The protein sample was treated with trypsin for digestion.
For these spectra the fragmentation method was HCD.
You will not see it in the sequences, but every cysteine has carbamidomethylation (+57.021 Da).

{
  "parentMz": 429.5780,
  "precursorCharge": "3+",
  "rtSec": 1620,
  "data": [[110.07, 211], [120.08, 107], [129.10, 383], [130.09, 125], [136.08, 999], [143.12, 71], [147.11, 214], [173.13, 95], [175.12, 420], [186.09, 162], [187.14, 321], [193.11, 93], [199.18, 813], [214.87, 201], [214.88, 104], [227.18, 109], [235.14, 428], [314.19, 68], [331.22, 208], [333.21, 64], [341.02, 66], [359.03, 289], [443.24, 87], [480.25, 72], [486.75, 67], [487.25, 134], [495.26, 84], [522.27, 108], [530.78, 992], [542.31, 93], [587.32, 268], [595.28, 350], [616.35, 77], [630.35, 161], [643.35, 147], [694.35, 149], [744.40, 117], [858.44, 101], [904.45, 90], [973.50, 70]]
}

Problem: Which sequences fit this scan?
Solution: LIANNTTVERR
Probability correct: 99%

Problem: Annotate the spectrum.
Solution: 175.12 -> y1 | 186.09 -> internal-AN | 199.18 -> a2 | 227.18 -> b2 | 314.19 -> y2-NH3 | 331.22 -> y2 | 443.24 -> y3-NH3 | 486.75 -> y8-NH3++ | 495.26 -> y8++ | 522.27 -> y9-NH3++ | 530.78 -> y9++ | 542.31 -> y4-NH3 | 587.32 -> y10++ | 643.35 -> y5-NH3 | 744.40 -> y6-NH3 | 858.44 -> y7-NH3